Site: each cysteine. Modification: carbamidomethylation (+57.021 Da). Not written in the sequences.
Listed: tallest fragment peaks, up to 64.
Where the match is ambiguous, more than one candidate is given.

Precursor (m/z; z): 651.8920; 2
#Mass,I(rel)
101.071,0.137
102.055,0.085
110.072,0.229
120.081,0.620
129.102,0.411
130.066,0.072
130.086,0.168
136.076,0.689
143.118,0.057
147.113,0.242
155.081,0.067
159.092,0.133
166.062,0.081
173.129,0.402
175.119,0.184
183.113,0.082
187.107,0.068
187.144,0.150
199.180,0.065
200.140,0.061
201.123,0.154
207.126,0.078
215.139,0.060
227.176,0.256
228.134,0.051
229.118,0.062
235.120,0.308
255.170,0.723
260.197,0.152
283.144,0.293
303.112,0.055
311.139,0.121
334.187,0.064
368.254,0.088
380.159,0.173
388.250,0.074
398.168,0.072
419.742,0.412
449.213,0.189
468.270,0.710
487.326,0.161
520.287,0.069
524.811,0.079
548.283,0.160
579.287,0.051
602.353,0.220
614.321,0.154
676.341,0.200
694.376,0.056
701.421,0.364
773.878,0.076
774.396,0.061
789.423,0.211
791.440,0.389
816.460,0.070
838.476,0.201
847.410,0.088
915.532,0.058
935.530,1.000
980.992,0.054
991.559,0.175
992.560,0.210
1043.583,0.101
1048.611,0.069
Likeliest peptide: [+27.9949]-LILPHVDVQLK (0.85)
PTMs: formylation on the N-terminus | Formula: C61H103N15O16 | Backbone bonds with an ion: 8 of 10 | Order taken from the database: L1-I2, H5-V6
Fragment ions: 101.071 -> imm(Q) | 110.072 -> imm(H) | 129.102 -> y1-H2O | 130.086 -> y1-NH3 | 147.113 -> y1 | 200.140 -> int. VQ-CO | 207.126 -> int. PH-CO | 227.176 -> a2 | 228.134 -> int. VQ | 235.120 -> int. PH | 255.170 -> b2 | 260.197 -> y2 | 334.187 -> int. PHV | 368.254 -> b3 | 388.250 -> y3 | 419.742 -> y7²⁺ | 449.213 -> int. PHVD | 468.270 -> y8²⁺ | 487.326 -> y4 | 524.811 -> y9²⁺ | 548.283 -> int. PHVDV | 602.353 -> y5 | 676.341 -> int. PHVDVQ | 816.460 -> b7 | 838.476 -> y7 | 915.532 -> b8 | 935.530 -> y8 | 1043.583 -> b9 | 1048.611 -> y9

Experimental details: This one is from Mus musculus. Experimental condition: genotype: wild type; material: heart; extract: integral membrane fraction (carbonate-extracted); time: adult. Enzymatic digestion was performed using trypsin.